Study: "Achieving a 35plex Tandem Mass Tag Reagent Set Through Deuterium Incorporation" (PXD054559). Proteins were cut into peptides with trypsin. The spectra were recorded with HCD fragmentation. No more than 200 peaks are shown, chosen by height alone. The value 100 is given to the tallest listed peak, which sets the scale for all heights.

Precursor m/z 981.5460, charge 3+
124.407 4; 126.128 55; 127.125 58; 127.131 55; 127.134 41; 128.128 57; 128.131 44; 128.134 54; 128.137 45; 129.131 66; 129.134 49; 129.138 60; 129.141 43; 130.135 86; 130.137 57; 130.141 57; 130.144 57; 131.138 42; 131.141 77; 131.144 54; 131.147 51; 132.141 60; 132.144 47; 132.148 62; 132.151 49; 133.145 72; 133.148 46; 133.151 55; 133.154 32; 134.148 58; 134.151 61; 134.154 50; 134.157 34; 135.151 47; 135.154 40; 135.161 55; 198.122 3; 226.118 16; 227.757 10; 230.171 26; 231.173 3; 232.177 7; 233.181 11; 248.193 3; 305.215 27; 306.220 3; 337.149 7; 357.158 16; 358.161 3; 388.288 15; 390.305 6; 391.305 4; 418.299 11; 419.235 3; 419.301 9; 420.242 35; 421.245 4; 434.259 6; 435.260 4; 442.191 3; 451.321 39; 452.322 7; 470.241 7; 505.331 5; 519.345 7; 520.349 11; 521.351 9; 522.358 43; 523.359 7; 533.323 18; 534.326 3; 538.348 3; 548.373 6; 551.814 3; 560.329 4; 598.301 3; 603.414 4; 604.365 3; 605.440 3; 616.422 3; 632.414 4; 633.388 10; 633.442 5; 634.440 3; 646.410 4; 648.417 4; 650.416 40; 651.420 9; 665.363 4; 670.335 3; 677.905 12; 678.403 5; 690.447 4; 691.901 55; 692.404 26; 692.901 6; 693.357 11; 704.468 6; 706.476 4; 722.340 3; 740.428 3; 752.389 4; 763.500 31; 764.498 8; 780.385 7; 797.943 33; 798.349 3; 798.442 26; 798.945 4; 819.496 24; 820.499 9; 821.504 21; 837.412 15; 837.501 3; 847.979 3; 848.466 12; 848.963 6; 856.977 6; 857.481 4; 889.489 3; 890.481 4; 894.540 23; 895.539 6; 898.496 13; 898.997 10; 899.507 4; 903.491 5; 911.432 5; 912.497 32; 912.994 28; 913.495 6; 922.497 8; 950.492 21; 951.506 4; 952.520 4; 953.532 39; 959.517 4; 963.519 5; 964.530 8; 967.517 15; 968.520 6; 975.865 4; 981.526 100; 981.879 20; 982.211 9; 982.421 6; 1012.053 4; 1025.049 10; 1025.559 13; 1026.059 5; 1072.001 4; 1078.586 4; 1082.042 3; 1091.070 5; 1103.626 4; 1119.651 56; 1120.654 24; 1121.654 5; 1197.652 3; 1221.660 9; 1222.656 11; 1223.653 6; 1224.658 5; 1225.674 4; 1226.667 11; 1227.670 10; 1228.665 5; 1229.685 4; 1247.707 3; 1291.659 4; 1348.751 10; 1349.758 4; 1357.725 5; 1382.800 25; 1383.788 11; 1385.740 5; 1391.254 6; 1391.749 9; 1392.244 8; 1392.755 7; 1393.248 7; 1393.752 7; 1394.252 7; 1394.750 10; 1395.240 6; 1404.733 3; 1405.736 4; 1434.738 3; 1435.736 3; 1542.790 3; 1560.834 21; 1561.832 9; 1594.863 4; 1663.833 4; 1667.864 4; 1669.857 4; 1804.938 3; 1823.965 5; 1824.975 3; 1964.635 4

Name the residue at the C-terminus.
Residue: lysine (K).

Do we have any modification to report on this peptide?
Yes, this peptide has a TMTpro tag on the N-terminus, carbamidomethylation on C3, a TMTpro tag on K7 and a TMTpro tag on K18.

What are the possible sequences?
[TMTpro]-DLC[Carbamidomethyl]SGLK[TMTpro]PDTQPQMIQAK[TMTpro] [secure, 99%]

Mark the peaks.
m/z 126.128: reporter ion
m/z 127.125: reporter ion
m/z 127.131: reporter ion
m/z 127.134: reporter ion
m/z 128.128: reporter ion
m/z 128.131: reporter ion
m/z 128.134: reporter ion
m/z 128.137: reporter ion
m/z 129.131: reporter ion
m/z 129.134: reporter ion
m/z 129.138: reporter ion
m/z 129.141: reporter ion
m/z 130.135: reporter ion
m/z 130.137: reporter ion
m/z 130.141: reporter ion
m/z 130.144: reporter ion
m/z 131.138: reporter ion
m/z 131.141: reporter ion
m/z 131.144: reporter ion
m/z 131.147: reporter ion
m/z 132.141: reporter ion
m/z 132.144: reporter ion
m/z 132.148: reporter ion
m/z 132.151: reporter ion
m/z 133.145: reporter ion
m/z 133.148: reporter ion
m/z 133.151: reporter ion
m/z 133.154: reporter ion
m/z 134.148: reporter ion
m/z 134.151: reporter ion
m/z 134.154: reporter ion
m/z 134.157: reporter ion
m/z 135.151: reporter ion
m/z 135.154: reporter ion
m/z 135.161: reporter ion
m/z 198.122: int(QP-CO)
m/z 226.118: int(QP)
m/z 305.215: cleaved tag
m/z 306.220: cleaved tag M+1
m/z 357.158: int(PQM)
m/z 358.161: int(PQM) M+1
m/z 420.242: b1+
m/z 421.245: b1+ M+1
m/z 442.191: int(PDTQ)
m/z 451.321: y1+
m/z 452.322: y1+ M+1
m/z 470.241: int(PQMI)
m/z 505.331: a2+
m/z 522.358: y2+
m/z 523.359: y2+ M+1
m/z 533.323: b2+
m/z 534.326: b2+ M+1
m/z 551.814: y7-NH3++
m/z 560.329: y7++
m/z 598.301: int(PQMIQ)
m/z 603.414: int(GLK[TMTpro])
m/z 633.388: y3-NH3+
m/z 650.416: y3+
m/z 651.420: y3+ M+1
m/z 665.363: a3+
m/z 690.447: int(SGLK[TMTpro])
m/z 691.901: b7++
m/z 692.404: b7++ M+1
m/z 692.901: b7++ M+2
m/z 693.357: b3+
m/z 740.428: b8++
m/z 752.389: a4+
m/z 763.500: y4+
m/z 764.498: y4+ M+1
m/z 780.385: b4+
m/z 797.943: b9++
m/z 798.442: b9++ M+1
m/z 798.945: b9++ M+2
m/z 837.412: b5+
m/z 848.466: b10++
m/z 848.963: b10++ M+1
m/z 894.540: y5+
m/z 895.539: y5+ M+1
m/z 903.491: b11-H2O++
m/z 912.497: b11++
m/z 912.994: b11++ M+1
m/z 913.495: b11++ M+2
m/z 922.497: a6+
m/z 950.492: b6+
m/z 975.865: precursor-NH3+++
m/z 1025.049: b13++
m/z 1025.559: b13++ M+1
m/z 1026.059: b13++ M+2
m/z 1119.651: y7+
m/z 1120.654: y7+ M+1
m/z 1121.654: y7+ M+2
m/z 1247.707: y8+
m/z 1348.751: y9+
m/z 1349.758: y9+ M+1
m/z 1382.800: b7+
m/z 1560.834: y11+
m/z 1561.832: y11+ M+1
m/z 1594.863: b9+
m/z 1823.965: b11+
m/z 1824.975: b11+ M+1